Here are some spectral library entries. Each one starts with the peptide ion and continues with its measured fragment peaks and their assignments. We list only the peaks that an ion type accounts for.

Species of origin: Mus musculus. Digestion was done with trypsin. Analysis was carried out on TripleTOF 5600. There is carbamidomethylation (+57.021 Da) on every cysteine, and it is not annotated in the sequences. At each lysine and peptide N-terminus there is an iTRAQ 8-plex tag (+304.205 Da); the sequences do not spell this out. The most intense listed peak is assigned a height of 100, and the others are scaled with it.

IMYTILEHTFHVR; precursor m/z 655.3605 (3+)
110.069 71 immonium H
136.074 31 immonium Y
175.116 42 y1+
305.211 70 cleaved tag
418.299 100 b1+
541.299 21 y4-NH3+
549.332 20 b2+
659.370 33 y5+
712.405 31 b3+
795.446 22 b4-H2O+
796.422 27 y6+
813.447 20 b4+
925.465 29 y7+
1038.568 22 y8+
Probability correct: 99%

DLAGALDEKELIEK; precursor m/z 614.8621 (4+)
245.075 10 DE internal
420.236 100 b1+
451.315 67 y1+
505.327 17 a2+
533.317 52 b2+
562.343 33 y2-H2O+
580.354 48 y2+
604.361 33 b3+
661.378 83 b4+
691.390 18 EKE internal
693.444 22 y3+
704.421 25 a5+
732.416 78 b5+
761.435 12 b9++
806.421 10 DEKE internal
806.530 11 y4+
845.499 12 b6+
1611.941 15 y8+
1650.921 29 b10+
Probability correct: 99%

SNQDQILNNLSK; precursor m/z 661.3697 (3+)
305.211 17 cleaved tag
374.237 15 y4-H2O++
392.242 23 b1+
451.313 83 y1+
488.288 13 y6-NH3++
489.254 15 b2-NH3+
506.282 39 b2+
538.342 44 y2+
651.427 34 y3+
749.376 74 b4+
765.468 15 y4+
849.432 21 a5+
877.442 100 b5+
990.512 27 b6+
Probability correct: 99%

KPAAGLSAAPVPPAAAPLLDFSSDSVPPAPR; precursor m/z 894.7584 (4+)
175.117 5 y1+
183.148 9 PL-CO internal
195.112 13 PP internal
211.142 8 PL internal
240.134 9 PAA internal
255.142 10 y2-NH3+
272.169 5 y2+
305.212 5 cleaved tag
311.168 6 PAAA internal
337.187 29 PPAA internal
369.259 9 b1++
408.222 23 PPAAA internal
439.253 24 PLLD internal
517.331 7 b5++
520.286 17 y5-NH3+
537.312 100 y5+
636.388 6 y6+
723.415 22 y7+
737.512 32 b1+
838.440 8 y8+
925.457 4 y9+
1012.508 13 y10+
1146.743 10 b6+
1159.575 8 y11+
1215.770 15 b7-H2O+
1233.770 15 b7+
1274.589 8 y12+
1286.790 9 b8-H2O+
1304.811 25 b8+
1375.851 41 b9+
1387.705 8 y13+
1571.976 24 b11+
1979.179 7 b16+
Probability correct: 99%